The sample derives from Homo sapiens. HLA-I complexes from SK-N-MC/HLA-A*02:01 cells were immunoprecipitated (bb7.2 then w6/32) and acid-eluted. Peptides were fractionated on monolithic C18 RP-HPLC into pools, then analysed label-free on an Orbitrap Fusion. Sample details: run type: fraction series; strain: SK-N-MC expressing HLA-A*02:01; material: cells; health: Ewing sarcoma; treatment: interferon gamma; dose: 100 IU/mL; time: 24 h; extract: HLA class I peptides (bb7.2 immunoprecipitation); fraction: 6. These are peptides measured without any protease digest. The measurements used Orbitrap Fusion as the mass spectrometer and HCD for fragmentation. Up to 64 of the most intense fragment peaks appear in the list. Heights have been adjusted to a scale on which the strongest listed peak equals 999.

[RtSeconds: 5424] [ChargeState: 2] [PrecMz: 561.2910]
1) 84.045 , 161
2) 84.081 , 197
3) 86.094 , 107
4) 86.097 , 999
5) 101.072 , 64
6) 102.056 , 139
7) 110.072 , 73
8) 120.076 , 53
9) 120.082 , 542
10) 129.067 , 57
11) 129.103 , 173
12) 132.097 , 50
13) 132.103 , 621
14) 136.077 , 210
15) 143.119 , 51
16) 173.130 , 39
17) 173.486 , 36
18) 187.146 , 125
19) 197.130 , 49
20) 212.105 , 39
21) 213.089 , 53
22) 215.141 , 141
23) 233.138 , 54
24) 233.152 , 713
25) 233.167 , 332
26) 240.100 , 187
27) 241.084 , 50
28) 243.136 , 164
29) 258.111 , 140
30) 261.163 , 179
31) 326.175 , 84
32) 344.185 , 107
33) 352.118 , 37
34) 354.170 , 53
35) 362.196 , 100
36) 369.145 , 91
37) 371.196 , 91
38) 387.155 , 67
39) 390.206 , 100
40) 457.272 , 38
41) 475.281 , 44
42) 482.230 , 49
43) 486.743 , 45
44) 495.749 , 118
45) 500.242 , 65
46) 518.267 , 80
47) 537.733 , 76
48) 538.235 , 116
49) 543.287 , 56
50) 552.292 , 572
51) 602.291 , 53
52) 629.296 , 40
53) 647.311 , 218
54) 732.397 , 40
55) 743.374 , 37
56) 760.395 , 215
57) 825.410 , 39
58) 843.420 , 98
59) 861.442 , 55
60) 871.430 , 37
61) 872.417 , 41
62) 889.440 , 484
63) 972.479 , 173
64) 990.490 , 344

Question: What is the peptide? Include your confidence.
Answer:
#1 FLEQELETI (99%)

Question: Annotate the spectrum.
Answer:
ion	m/z
E-H2O immonium	84.045
L/I immonium	86.097
Q immonium	101.072
E immonium	102.056
F immonium	120.082
y1	132.103
y2-H2O	215.141
y2	233.152
a2	233.167
int. EQ-H2O	240.100
int. LE	243.136
int. EQ	258.111
b2	261.163
y3-H2O	344.185
y3	362.196
int. EQE-H2O	369.145
int. LEQ	371.196
int. EQE	387.155
b3	390.206
y4-H2O	457.272
y4	475.281
int. LEQE	500.242
b4	518.267
precursor-H2O++	552.292
b5-H2O	629.296
b5	647.311
a6	732.397
b6-NH3	743.374
b6	760.395
y7-H2O	843.420
a7	861.442
b7-H2O	871.430
b7-NH3	872.417
b7	889.440
b8-H2O	972.479
b8	990.490

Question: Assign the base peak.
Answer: m/z 86.097, ion L/I immonium, the immonium ion of leucine or isoleucine.